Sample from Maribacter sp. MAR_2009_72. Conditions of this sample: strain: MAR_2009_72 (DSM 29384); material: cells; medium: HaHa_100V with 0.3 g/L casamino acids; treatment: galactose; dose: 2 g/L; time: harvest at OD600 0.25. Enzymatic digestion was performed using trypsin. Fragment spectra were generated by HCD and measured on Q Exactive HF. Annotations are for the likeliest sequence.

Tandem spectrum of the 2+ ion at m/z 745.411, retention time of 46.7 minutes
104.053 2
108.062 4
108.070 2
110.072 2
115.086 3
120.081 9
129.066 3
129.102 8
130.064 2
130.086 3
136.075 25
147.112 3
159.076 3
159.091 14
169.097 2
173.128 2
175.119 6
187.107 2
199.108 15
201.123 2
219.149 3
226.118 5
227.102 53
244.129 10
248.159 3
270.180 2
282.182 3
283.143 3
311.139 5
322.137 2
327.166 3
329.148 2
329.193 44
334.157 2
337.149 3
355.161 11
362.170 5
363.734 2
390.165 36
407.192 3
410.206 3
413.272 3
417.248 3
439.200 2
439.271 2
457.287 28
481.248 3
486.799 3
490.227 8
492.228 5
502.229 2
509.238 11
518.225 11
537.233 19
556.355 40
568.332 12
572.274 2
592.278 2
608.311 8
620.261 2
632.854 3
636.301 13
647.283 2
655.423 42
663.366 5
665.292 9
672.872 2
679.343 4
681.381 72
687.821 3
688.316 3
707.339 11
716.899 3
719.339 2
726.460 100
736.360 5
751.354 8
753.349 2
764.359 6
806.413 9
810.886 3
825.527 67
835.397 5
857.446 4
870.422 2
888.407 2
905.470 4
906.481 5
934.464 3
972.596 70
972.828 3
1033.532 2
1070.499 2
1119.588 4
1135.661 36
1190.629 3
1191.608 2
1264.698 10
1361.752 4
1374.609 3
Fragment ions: y1 +R 175.119, y3 +PG 329.193, y4 +K 457.287, y5 +V 556.355, y6 +V 655.423, y7 +A 726.460, y7^2+ 363.734, y8 +V 825.527, y8^2+ 413.272, y9 +F 972.596, y9^2+ 486.799, y10 +Y 1135.661, y10^2+ 568.332, y11 +E 1264.698, y11^2+ 632.854, y12 +P 1361.752, y12^2+ 681.381, y13^2+ +A 716.899, b2 +GA 129.066, b3 +P 226.118, b4 +E 355.161, b5 +Y 518.225, b6 +F 665.292, b7 +V 764.359, b8 +A 835.397, b9 +V 934.464, b10 +V 1033.532, y12-17^2+ 672.872, b4-18 337.149, b6-18 647.283, a4 327.166, a5 490.227, a7 736.360, internal-AP 169.097, internal-PE-28 199.108, internal-PE 227.102, internal-VAV 270.180, internal-YF-28 283.143, internal-YF 311.139, internal-PEY 390.165, internal-YFV 410.206, internal-FVAV 417.248, internal-PEYF 537.233, internal-PEYFV 636.301, internal-PEYFVA 707.339, F immonium 120.081, Y immonium 136.075
Best hit: GAPEYFVAVVKPGR [near certain, 99%]
Molecular formula: C70H108N18O18; Matched intensity: 81%; Backbone bonds with an ion: 12 of 13